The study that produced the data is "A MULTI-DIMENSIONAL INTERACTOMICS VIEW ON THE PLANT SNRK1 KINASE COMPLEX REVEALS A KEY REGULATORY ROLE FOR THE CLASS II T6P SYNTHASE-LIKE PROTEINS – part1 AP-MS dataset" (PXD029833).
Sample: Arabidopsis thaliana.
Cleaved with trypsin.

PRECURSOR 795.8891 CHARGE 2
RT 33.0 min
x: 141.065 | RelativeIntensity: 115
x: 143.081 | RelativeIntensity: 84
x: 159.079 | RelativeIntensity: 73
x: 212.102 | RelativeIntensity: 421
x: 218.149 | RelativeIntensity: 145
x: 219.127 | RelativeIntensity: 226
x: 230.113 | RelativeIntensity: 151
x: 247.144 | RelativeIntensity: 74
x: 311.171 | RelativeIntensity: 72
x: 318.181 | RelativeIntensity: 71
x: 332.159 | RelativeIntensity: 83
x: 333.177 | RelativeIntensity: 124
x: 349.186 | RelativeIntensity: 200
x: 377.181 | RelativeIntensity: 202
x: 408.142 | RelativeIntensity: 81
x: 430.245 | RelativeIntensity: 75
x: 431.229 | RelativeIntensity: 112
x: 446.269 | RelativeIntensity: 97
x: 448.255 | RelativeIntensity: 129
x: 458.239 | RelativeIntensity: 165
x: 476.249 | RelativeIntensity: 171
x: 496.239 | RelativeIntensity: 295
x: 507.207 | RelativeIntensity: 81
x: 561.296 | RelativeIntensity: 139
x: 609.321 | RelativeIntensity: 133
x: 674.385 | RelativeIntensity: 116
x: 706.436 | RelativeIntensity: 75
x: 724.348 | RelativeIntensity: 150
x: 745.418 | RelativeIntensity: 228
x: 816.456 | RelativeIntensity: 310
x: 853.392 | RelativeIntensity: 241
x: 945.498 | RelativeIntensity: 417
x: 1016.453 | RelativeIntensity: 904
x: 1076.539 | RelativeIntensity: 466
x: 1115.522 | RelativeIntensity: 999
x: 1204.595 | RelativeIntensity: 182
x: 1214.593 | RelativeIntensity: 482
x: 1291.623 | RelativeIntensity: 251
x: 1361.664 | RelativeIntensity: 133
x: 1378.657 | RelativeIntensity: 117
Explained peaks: {"y2": 218.149, "y3": 333.177, "y4": 496.239, "y5": 609.321, "y6": 724.348, "y7": 853.392, "y8": 1016.453, "y9": 1115.522, "y10": 1214.593, "y11": 1361.664, "b2": 159.079, "b3": 230.113, "b4": 377.181, "b5": 476.249, "b2-H2O": 141.065, "b3-H2O": 212.102, "b5-H2O": 458.239, "a4": 349.186, "a5": 448.255, "internal FV": 247.144, "internal AFV": 318.181, "internal YED": 408.142, "internal VYED": 507.207}
Suggested sequence: GTAFVVYEDIYDAK [99%]
PTMs: none | Formula: C74H107N15O24 | Monoisotopic mass: 1589.7613 Da | Precursor error: +1.4 ppm